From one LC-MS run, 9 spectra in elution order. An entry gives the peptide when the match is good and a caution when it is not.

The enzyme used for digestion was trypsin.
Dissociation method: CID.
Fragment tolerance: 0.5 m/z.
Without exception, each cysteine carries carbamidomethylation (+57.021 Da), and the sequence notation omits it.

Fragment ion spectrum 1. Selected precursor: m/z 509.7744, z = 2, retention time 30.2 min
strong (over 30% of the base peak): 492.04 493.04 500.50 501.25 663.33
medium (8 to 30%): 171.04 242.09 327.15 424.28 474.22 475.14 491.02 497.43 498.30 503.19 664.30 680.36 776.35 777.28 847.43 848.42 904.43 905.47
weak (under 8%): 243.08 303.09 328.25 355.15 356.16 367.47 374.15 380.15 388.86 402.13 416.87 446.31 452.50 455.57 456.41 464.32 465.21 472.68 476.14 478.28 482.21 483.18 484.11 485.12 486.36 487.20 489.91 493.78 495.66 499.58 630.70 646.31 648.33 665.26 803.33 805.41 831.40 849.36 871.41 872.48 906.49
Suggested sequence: IGALCEQVK as its M+1 isotope (prob. 0.99)
Share of listed intensity explained: 44%
Peak identities:
  171.04 b2
  242.09 b3
  327.15 a4
  355.15 b4
  374.15 y3
  424.28 y7^2
  487.20 a5
  500.50 precursor-18^2
  501.25 precursor-17^2
  503.19 y4
  646.31 y5-17
  663.33 y5
  664.30 y5+i
  776.35 y6
  777.28 y6+i
  847.43 y7
  848.42 y7+i
  871.41 b8
  904.43 y8
  905.47 y8+i

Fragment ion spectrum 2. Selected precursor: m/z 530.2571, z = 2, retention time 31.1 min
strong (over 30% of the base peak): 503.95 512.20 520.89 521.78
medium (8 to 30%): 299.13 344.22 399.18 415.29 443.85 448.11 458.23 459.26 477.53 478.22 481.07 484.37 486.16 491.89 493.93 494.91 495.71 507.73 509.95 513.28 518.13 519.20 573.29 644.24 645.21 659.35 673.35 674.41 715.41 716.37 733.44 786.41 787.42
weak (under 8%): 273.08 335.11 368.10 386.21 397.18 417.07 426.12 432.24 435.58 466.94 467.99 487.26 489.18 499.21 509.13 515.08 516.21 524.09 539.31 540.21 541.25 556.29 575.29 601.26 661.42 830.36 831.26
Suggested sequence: SGGAAAADPWR as its M+1 isotope (prob. 0.98)
Share of listed intensity explained: 28%
Peak identities:
  273.08 b4
  344.22 b5
  397.18 b6-18
  415.29 b6
  458.23 y3
  486.16 b7 or y10^2
  520.89 precursor-18^2
  556.29 y4-17
  573.29 y4
  601.26 b8
  644.24 y5
  715.41 y6
  786.41 y7

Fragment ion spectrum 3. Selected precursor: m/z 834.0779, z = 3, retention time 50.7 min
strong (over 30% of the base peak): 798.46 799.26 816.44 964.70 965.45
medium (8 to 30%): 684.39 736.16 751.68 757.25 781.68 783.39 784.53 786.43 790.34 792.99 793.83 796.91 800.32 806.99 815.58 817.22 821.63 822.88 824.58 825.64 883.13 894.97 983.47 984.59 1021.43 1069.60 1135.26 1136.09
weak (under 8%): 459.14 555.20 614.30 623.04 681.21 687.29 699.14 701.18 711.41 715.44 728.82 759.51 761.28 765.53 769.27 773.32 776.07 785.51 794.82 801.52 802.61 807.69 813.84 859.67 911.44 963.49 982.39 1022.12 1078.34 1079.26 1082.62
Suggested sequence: MVNNIYLNFDALHGDKEHGGVR as its M+1 isotope (prob. 0.70)
Peak identities:
  459.14 b4
  757.25 y20^3
  790.34 y21^3
  792.99 b14-18^2
  883.13 y16^2
  964.70 y17^2
  1021.43 y18^2
  1135.26 y20^2

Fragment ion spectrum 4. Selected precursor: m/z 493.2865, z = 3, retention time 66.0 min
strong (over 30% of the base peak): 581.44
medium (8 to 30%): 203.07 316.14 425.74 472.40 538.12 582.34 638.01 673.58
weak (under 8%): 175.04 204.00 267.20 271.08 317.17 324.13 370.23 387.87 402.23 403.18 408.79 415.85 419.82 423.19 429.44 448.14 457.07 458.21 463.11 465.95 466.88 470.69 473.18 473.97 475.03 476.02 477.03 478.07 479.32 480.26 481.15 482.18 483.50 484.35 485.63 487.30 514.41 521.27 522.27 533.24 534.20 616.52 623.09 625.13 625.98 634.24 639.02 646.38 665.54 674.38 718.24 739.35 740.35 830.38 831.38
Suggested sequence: MAIPLLVPHMNLK as its M+1 isotope (prob. 0.99)
Share of listed intensity explained: 53%
Peak identities:
  175.04 a2
  203.07 b2
  316.14 b3
  425.74 y11^3
  581.44 y10^2
  638.01 y11^2
  673.58 y12^2
  739.35 y6
  740.35 y6+i

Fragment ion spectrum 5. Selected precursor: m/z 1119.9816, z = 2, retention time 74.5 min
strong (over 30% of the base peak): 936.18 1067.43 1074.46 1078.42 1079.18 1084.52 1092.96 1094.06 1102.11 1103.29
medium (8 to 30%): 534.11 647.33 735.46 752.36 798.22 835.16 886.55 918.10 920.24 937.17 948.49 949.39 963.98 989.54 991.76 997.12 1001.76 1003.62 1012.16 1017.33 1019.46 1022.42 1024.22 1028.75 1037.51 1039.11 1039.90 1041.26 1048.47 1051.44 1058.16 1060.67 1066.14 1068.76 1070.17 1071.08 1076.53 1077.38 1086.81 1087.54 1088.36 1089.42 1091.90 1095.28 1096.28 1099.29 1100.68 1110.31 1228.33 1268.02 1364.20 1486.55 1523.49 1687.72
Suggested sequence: DDSSFYTEESELTSLETER as its M+1 isotope (prob. 0.75)
Peak identities:
  534.11 y4 or b5-18
  647.33 y5
  798.22 b7-18
  835.16 y7 or y14-18^2
  948.49 y8
  949.39 y8+i
  1074.46 b9
  1110.31 precursor-18^2
  1486.55 b13-18
  1523.49 y13

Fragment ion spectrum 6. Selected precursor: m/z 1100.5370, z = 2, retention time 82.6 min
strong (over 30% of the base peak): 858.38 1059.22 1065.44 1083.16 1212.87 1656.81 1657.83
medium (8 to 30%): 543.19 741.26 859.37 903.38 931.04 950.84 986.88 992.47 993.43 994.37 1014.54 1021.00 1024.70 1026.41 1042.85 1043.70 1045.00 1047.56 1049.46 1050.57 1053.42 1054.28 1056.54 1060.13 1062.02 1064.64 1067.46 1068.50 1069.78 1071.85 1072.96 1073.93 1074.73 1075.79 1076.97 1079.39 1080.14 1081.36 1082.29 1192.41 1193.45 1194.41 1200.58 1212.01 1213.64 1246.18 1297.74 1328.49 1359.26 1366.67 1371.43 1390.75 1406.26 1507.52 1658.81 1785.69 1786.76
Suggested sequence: TAQLEPTDLIDVYYESVDK as its M+1 isotope (prob. 0.35)
Peak identities:
  543.19 b5
  741.26 b7
  903.38 y7
  1049.46 y18^2
  1064.64 b10-18
  1065.44 b10-17
  1656.81 y14
  1657.83 y14+i
  1785.69 y15
  1786.76 y15+i

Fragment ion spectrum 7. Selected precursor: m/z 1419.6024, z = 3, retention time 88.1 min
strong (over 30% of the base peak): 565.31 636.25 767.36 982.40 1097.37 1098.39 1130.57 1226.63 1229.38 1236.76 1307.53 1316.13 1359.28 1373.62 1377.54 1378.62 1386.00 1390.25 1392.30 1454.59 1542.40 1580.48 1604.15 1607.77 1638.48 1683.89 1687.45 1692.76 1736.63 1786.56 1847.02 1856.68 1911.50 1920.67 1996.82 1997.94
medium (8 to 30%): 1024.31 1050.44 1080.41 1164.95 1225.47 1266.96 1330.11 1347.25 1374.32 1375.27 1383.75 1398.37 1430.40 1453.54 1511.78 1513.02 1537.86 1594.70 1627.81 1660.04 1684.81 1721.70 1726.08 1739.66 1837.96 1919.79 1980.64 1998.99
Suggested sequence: EGVMEFLLMNHPLDCPICDQGGECDLQDQSMAFGADR as its M+1 isotope (prob. 0.60); or EGVMEFLLMN[Deamidated]HPLDCPICDQGGECDLQDQSMAFGADR (prob. 0.10); or EGVMEFLLMNHPLDCPICDQ[Deamidated]GGECDLQDQSMAFGADR (prob. 0.10); or EGVMEFLLMNHPLDCPICDQGGECDLQ[Deamidated]DQSMAFGADR (prob. 0.05)
Peak identities for the first candidate:
  565.31 y5
  636.25 y6
  767.36 y7
  982.40 y9
  1050.44 b9
  1080.41 y10-17
  1097.37 y10
  1098.39 y10+i
  1130.57 y20^2
  1225.47 y11
  1229.38 b21^2
  1453.54 y13
  1511.78 b13
  1580.48 b27^2
  1594.70 y28-18^2
  1604.15 y28^2
  1660.04 y29-18^2
  1692.76 b29-18^2
  1726.08 y30^2
  1856.68 y17
  1919.79 b33^2
  1920.67 y33^2
  1996.82 b17
  1997.94 b17+i

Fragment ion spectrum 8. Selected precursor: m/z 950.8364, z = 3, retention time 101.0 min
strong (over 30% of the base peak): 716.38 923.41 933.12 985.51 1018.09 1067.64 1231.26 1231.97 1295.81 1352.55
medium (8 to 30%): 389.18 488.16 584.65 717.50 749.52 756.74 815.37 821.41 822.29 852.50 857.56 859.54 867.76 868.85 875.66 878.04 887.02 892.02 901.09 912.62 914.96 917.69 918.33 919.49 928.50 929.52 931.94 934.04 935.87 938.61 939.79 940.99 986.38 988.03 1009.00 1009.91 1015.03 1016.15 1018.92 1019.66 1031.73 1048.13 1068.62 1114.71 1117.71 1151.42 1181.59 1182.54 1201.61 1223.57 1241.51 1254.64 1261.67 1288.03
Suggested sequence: HQSAAVQVPIGLEEEFEGLVDLVELK as its M+1 isotope (prob. 0.99)
Share of listed intensity explained: 54%
Peak identities:
  389.18 y3
  488.16 y4
  716.38 y6
  717.50 y6+i
  815.37 y7
  821.41 b8
  822.29 b8+i
  859.54 b16-18^2
  868.85 b16^2
  928.50 y8
  933.12 b17^2
  985.51 y9
  986.38 y9+i
  1009.00 b19-18^2
  1015.03 y18^2
  1018.09 b19^2
  1067.64 b20^2
  1114.71 y10
  1181.59 b22^2
  1201.61 b12
  1231.26 b23^2
  1261.67 y11
  1295.81 b24^2
  1352.55 b25^2

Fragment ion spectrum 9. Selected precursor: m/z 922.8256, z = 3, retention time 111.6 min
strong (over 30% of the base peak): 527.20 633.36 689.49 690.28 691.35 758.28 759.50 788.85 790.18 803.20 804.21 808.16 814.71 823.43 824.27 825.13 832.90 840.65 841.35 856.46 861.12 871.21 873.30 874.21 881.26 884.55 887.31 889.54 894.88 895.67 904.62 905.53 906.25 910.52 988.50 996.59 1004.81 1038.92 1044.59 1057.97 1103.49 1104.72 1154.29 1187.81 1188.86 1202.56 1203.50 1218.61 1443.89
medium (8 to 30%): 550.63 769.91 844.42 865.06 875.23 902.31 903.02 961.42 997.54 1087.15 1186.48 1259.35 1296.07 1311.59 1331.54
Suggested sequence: VVDFVETVDVVGALENYIIGSTAVQK as its M+1 isotope (prob. 0.90)
Share of listed intensity explained: 20%
Peak identities:
  633.36 y6
  689.49 b6
  690.28 y7
  803.20 y8
  804.21 y8+i
  844.42 b16^2
  889.54 b8
  988.50 y19^2
  1038.92 y20^2 or b19^2
  1103.49 b10 or y21^2
  1202.56 b11
  1259.35 b12